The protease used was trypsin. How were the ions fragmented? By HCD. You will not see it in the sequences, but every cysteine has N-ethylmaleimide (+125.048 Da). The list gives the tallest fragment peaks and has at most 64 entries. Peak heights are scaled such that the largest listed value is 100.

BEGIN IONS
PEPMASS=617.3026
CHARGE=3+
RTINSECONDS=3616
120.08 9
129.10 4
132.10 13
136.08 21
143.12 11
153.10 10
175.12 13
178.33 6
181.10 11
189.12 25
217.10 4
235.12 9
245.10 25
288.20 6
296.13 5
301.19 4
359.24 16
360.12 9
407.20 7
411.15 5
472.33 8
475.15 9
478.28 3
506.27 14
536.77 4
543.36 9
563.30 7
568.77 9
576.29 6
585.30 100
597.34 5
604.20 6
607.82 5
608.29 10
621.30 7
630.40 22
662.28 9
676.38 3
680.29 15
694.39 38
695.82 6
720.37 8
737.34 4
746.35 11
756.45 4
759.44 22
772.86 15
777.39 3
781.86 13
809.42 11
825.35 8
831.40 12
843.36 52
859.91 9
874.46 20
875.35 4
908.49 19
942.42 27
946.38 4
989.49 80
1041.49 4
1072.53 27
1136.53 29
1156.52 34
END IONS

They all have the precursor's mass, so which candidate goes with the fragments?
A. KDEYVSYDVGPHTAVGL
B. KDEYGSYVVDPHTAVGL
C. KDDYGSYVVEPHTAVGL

B - KDEYGSYVVDPHTAVGL.

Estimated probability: 99%
Assignments: 132.10 y1, 189.12 y2, 597.34 y6, 694.39 y7, 809.42 y8, 908.49 y9, 680.29 b6, 843.36 b7, 942.42 b8, 1041.49 b9, 1156.52 b10, 695.82 b12++, 746.35 b13++, 781.86 b14++, 831.40 b15++, 859.91 b16++, 676.38 y7-H2O, 662.28 b6-H2O, 825.35 b7-H2O, 737.34 b13-H2O++, 772.86 b14-H2O++, 407.20 internal PHTA, 506.27 internal PHTAV, 563.30 internal PHTAVG, 136.08 immonium Y